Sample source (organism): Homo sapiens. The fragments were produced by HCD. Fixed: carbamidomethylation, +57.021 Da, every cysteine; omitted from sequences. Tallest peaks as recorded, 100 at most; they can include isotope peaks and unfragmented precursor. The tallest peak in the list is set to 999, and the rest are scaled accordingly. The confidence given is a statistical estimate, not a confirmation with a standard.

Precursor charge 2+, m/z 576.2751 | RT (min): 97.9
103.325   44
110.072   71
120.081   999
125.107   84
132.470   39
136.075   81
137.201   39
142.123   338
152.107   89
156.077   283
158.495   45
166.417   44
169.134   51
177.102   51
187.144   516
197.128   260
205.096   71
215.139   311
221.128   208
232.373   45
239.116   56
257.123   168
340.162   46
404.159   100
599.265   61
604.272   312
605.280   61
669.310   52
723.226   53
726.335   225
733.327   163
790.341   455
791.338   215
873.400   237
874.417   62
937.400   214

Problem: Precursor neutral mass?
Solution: 1150.536 Da, which is the difference m/z − 1.00728 multiplied by 2.

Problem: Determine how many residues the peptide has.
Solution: 10 residues in total.

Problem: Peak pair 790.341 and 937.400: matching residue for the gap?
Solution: The step is 147.059; phenylalanine (F) has residue mass 147.068 and matches it.

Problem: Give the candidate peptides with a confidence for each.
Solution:
1) LTFGESLM(ox)TH (prob. 0.99)

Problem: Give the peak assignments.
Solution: 156.077 [y1 +H], 257.123 [y2 +T], 404.159 [y3 +M(ox)], 604.272 [y5 +SL], 733.327 [y6 +E], 790.341 [y7 +G], 937.400 [y8 +F], 215.139 [b2 +LT], 239.116 [y2-18], 340.162 [y3-64], 726.335 [y7-64], 197.128 [b2-18], 187.144 [a2], 177.102 [internal FG-28], 205.096 [internal FG], 110.072 [imm H], 120.081 [imm F], 605.280 [y5 isotope], 791.338 [y7 isotope]

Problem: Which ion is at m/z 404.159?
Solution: Peak at m/z 404.159, assigned y3: the last 3 residues (MTH), charge 1+.